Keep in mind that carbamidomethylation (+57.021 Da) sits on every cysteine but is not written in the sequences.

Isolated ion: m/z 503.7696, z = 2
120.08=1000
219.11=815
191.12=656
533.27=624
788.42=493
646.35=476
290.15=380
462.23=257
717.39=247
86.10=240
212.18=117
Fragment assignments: [(86.10, "Imm-L/I"), (120.08, "Imm-F"), (191.12, "a2"), (219.11, "b2"), (290.15, "b3"), (462.23, "y4"), (533.27, "y5"), (646.35, "y6"), (717.39, "b8"), (788.42, "y8")]
Potential peptides:
#1 FAAALAATRD	99%
Elemental formula: C44H71N13O14; Monoisotopic mass: 1005.5243 Da; Precursor mass error: +0.3 ppm; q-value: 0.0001

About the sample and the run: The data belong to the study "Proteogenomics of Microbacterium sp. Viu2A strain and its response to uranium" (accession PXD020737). Taxon: Microbacterium sp. Experimental condition: strain: Viu2A. The digesting enzyme was trypsin. Data were collected on Q Exactive HF.